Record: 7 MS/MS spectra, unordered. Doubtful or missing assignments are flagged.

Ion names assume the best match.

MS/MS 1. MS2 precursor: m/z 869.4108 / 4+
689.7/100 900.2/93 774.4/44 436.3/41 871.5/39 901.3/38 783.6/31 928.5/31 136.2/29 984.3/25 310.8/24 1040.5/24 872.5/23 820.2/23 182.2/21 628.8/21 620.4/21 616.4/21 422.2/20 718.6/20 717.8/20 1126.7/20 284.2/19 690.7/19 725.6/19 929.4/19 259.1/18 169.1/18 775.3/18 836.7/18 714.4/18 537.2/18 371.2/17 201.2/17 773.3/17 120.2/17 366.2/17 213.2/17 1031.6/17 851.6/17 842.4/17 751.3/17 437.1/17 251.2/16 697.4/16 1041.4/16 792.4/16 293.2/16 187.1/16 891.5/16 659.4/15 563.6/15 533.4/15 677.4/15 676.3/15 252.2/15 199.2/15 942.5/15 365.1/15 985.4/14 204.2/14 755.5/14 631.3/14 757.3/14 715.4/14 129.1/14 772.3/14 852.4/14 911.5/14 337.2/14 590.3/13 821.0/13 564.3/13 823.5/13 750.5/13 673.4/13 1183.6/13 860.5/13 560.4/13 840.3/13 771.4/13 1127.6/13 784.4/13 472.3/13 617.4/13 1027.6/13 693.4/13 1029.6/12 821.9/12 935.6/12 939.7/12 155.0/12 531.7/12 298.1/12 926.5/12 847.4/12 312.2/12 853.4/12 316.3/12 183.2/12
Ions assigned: {"b2": 199.2, "b3": 366.2, "y9^2": 436.3, "b6-H3PO4": 533.4, "y6": 620.4, "b6": 631.3, "y7-H2O": 659.4, "y7": 677.4, "y15^2": 689.7, "b7-H3PO4": 714.4, "y8": 774.4, "y8+i": 775.3, "y19^2": 851.6, "y9": 871.5, "y9+i": 872.5, "y20^2": 900.2, "y10-NH3": 911.5, "b9-H3PO4": 926.5, "y10": 928.5, "y10+i": 929.4, "y21^2": 935.6, "y22^2": 984.3, "y23^2": 1027.6, "y11": 1029.6, "b10-H3PO4 or b21-H2O^2": 1040.5, "y12": 1126.7, "y12+i": 1127.6, "y13": 1183.6}
Possible identities: {"VVS(+79.97)PPAT(+79.97)PDNPADSPAPGPLGPPGPTGPPGPPGPPR": "80%", "VVS(+79.97)PPATPDNPADS(+79.97)PAPGPLGPPGPTGPPGPPGPPR": "20%"}
Same sequence; the site is what is uncertain.
Organism: Homo sapiens
Precursor neutral mass: 3473.614 Da

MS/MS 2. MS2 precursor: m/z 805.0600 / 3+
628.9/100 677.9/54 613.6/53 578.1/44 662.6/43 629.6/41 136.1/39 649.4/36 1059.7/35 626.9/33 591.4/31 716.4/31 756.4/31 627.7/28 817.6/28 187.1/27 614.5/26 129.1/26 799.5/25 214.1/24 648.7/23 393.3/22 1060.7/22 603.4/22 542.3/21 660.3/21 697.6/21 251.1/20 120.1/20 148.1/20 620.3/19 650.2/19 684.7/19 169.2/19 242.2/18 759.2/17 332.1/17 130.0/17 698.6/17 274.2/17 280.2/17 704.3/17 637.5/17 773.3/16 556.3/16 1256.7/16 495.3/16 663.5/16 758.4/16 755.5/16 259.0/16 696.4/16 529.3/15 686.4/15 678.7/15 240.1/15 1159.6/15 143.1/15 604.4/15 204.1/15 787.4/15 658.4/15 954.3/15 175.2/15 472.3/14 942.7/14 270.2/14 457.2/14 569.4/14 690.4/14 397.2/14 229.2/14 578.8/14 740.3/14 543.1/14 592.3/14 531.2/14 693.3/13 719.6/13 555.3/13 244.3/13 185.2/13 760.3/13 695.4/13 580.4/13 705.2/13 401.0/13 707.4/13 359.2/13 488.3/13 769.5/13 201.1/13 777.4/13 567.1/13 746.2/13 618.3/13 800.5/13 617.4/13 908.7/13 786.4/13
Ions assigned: {"b2": 143.1, "y1": 175.2, "b3": 280.2, "y3-H3PO4": 359.2, "b4": 393.3, "y3": 457.2, "y4-H3PO4 or b5-H2O": 472.3, "b6": 603.4, "y11^2": 629.6, "y12^2": 677.9, "y6-H3PO4": 686.4, "b7": 716.4, "b8": 817.6, "b10": 1059.7, "b10+i": 1060.7, "y11-H3PO4": 1159.6, "y12-H3PO4": 1256.7}
Possible identities: {"AAHLPLLTIEPPSDSSVDLS(+79.97)DR": "70%", "AAHLPLLTIEPPSDSS(+79.97)VDLSDR": "20%", "AAHLPLLTIEPPSDS(+79.97)SVDLSDR": "5%"}
Same sequence; the site is what is uncertain.
Organism: Homo sapiens
Precursor neutral mass: 2412.158 Da

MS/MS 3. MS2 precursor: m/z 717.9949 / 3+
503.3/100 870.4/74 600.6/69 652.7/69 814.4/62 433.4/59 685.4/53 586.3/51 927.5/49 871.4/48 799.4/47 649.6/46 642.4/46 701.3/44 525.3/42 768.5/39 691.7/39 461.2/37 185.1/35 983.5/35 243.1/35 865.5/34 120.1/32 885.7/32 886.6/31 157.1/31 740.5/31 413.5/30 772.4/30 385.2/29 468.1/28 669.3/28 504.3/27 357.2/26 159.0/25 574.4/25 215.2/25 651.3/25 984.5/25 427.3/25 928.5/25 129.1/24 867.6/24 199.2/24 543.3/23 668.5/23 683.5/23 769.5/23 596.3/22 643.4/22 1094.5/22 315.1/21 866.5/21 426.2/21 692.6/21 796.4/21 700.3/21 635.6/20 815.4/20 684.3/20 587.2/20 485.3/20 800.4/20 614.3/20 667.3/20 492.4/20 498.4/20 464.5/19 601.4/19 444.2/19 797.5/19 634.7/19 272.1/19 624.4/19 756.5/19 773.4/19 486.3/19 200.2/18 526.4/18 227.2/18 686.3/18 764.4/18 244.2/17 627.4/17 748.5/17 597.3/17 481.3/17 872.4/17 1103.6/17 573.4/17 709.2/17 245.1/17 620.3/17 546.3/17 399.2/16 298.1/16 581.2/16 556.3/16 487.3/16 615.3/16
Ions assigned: {"y1-H2O": 129.1, "b2-H2O": 227.2, "b3-H2O": 298.1, "b4-H2O": 426.2, "b4": 444.2, "y5-H2O": 485.3, "y9^2": 492.4, "y5": 503.3, "y5+i": 504.3, "b5-H2O": 525.3, "b5-H2O+i": 526.4, "b5": 543.3, "y6-H3PO4": 586.3, "y6-H3PO4+i": 587.2, "b6-H2O": 596.3, "b6": 614.3, "b7-H2O or y6-NH3": 667.3, "y6": 684.3, "y7-H3PO4": 701.3, "y15-H3PO4^2": 756.5, "y8-H3PO4": 772.4, "y8-H3PO4+i": 773.4, "b8-H2O or y15-H2O^2": 796.4, "y7": 799.4, "y7+i": 800.4, "b8": 814.4, "b8+i": 815.4, "y8": 870.4, "y8+i": 871.4, "b9": 927.5, "b9+i": 928.5, "y9": 983.5, "y9+i": 984.5}
Possible identities: {"EDAQVAAEILEIADT(+79.97)PSGDK": "50%", "EDAQVAAEILEIADTPS(+79.97)GDK": "45%"}
Same sequence; the site is what is uncertain.
Organism: Homo sapiens
Precursor neutral mass: 2150.963 Da

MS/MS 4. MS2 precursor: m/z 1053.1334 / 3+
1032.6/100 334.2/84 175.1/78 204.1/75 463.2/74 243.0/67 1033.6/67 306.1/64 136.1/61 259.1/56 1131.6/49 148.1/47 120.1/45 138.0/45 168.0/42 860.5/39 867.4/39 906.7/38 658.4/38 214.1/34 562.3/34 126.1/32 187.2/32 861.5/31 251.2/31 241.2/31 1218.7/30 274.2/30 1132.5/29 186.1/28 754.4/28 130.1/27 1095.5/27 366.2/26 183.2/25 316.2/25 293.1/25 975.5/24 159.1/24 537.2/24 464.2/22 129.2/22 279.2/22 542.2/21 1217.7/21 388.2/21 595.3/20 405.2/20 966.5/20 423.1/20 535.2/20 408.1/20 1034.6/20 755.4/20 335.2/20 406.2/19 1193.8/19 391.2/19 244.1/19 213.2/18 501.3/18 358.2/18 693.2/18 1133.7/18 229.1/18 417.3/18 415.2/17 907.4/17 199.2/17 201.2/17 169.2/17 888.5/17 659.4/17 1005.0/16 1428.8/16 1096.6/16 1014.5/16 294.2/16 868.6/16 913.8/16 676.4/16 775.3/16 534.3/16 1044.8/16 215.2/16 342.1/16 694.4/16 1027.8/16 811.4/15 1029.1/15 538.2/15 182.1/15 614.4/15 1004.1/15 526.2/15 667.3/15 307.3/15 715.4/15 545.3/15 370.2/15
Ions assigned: none
Possible identities: no reliable match
Precursor neutral mass: 3156.378 Da

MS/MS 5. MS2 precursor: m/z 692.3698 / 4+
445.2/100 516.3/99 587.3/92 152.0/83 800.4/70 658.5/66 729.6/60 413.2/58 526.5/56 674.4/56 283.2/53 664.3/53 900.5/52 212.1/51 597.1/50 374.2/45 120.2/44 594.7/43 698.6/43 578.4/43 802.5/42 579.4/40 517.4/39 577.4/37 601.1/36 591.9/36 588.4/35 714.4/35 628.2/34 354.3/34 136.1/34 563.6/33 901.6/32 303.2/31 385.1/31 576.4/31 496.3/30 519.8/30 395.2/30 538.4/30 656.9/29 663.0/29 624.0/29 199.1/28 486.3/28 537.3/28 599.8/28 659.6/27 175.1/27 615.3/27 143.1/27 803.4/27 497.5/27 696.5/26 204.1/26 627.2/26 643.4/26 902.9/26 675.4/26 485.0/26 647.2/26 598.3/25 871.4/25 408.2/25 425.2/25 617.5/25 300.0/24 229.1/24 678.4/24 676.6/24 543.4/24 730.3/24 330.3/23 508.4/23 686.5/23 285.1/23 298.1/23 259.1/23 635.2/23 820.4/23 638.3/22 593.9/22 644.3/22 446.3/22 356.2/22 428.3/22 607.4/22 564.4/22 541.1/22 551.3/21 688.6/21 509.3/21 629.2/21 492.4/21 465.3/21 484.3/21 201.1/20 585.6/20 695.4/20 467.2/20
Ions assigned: {"y1": 175.1, "y3": 303.2, "y4-H2O": 356.2, "y4": 374.2, "b4-H2O": 413.2, "y5": 445.2, "y5+i": 446.3, "y6": 516.3, "y6+i": 517.4, "y7": 587.3, "y7+i": 588.4, "b6": 615.3, "y8": 658.5, "y8+i": 659.6, "a7": 686.5, "b7": 714.4, "y10": 800.4, "y11": 871.4}
Possible identities: {"ETSLLAVPGALS(+79.97)PLAIPNAAAAAAAAAAGR": "70%", "ETS(+79.97)LLAVPGALSPLAIPNAAAAAAAAAAGR": "10%", "ET(+79.97)SLLAVPGALSPLAIPNAAAAAAAAAAGR": "5%"}
Same sequence; the site is what is uncertain.
Organism: Homo sapiens
Precursor neutral mass: 2765.450 Da

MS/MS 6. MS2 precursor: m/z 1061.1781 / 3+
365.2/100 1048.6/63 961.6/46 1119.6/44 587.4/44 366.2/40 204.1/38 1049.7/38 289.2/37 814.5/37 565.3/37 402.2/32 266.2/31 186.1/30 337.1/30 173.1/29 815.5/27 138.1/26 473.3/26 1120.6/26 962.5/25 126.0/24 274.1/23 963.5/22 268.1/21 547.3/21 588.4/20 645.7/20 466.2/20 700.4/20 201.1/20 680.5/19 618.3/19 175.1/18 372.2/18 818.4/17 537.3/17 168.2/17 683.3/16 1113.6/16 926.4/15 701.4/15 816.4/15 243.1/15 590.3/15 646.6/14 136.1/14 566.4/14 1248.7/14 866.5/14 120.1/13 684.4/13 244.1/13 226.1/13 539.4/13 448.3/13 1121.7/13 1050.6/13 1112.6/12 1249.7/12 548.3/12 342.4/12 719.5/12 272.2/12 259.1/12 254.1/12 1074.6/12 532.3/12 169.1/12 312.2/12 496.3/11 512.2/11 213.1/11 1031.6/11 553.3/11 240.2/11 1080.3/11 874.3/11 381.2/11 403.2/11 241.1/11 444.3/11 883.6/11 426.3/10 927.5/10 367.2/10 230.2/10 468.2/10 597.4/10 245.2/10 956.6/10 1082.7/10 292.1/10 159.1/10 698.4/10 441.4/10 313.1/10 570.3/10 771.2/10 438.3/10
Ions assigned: none
Possible identities: no peptide assigned
Precursor neutral mass: 3180.512 Da

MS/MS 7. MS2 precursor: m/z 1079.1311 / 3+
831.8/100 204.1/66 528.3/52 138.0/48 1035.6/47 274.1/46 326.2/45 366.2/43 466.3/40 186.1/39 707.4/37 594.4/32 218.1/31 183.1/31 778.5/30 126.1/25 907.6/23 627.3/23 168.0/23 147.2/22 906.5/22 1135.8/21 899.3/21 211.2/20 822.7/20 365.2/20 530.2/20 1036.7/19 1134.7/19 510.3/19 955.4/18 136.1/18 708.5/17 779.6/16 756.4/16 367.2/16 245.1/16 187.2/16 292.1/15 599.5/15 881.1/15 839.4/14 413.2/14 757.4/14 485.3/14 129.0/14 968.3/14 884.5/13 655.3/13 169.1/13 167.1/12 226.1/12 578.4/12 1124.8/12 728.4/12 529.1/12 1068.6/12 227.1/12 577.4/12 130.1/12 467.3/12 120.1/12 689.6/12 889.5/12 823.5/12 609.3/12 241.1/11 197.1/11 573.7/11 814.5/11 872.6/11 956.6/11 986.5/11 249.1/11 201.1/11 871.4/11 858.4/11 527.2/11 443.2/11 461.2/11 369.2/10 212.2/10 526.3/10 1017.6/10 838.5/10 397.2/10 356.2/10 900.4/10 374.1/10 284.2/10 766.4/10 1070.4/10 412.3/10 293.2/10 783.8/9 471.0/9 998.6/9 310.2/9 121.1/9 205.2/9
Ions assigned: {"Imm-F": 120.1, "y1": 147.2, "y3^2": 183.1, "y2": 218.1, "y3": 365.2, "b4-H2O": 443.2, "b4": 461.2, "y4": 466.3, "y4+i": 467.3, "b5-H3PO4": 530.2, "y5": 594.4, "y6": 707.4, "y6+i": 708.5, "y7": 778.5, "y7+i": 779.6, "y15^2": 831.8, "y16^2": 881.1, "y8-NH3": 889.5, "y8": 906.5, "y9-H2O": 1017.6, "y9": 1035.6, "y9+i": 1036.7, "y10": 1134.7}
Possible identities: {"ESPFS(+79.97)SEEEEEDVPLDSDVEQALQTFAK": "30%", "ESPFSS(+79.97)EEEEEDVPLDSDVEQALQTFAK": "30%", "ES(+79.97)PFSSEEEEEDVPLDSDVEQALQTFAK": "20%", "ESPFSSEEEEEDVPLDS(+79.97)DVEQALQTFAK": "20%"}
Same sequence; the site is what is uncertain.
Organism: Homo sapiens
Precursor neutral mass: 3234.371 Da

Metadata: The sample is from Homo sapiens. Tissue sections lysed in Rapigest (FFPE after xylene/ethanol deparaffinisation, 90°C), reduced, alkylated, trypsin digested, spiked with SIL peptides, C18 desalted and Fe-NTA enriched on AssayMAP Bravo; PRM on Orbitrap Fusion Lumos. The instrument was Orbitrap Fusion Lumos. Fragment masses are of low resolution, good to about 0.5 m/z.